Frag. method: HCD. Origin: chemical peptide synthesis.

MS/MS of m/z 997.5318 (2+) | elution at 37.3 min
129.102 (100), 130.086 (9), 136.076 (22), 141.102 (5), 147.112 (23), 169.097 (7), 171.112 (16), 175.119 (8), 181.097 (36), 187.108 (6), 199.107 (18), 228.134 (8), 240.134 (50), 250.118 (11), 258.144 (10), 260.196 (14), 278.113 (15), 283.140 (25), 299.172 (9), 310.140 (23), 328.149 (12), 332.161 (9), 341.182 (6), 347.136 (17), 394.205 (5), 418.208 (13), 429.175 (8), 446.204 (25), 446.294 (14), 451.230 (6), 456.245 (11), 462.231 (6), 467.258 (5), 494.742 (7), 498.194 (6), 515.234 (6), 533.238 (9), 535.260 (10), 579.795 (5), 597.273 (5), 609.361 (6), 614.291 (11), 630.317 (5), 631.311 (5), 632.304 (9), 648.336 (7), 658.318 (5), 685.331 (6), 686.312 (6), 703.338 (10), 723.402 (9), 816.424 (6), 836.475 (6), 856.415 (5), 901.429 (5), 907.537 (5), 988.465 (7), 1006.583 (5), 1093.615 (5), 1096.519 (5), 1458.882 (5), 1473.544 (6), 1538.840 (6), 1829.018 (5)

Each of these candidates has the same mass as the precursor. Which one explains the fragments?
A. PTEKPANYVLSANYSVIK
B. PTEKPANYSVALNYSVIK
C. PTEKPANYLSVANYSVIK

PTEKPANYSVALNYSVIK, choice B. b and y ions that find a matching peak: 11 for A, 17 for B and 11 for C.

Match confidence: almost certain, 99%
Peak annotations: y1 = 147.112; y2 = 260.196; y4 = 446.294; y5 = 609.361; y6 = 723.402; y7 = 836.475; y8 = 907.537; y9 = 1006.583; y10 = 1093.615; y14 = 1538.840; b2 = 199.107; b3 = 328.149; b4 = 456.245; b8 = 901.429; b9 = 988.465; b9(2+) = 494.742; b11(2+) = 579.795; y1-H2O = 129.102; y1-NH3 = 130.086; b2-H2O = 181.097; b3-H2O = 310.140; b10-H2O(2+) = 535.260; a2 = 171.112; int. SVA-H2O = 240.134; int. SVA = 258.144; int. PAN = 283.140; int. ALN = 299.172; int. PANY = 446.204; int. ALNY = 462.231; int. PANYS = 533.238; int. PANYSV = 632.304; immonium Y = 136.076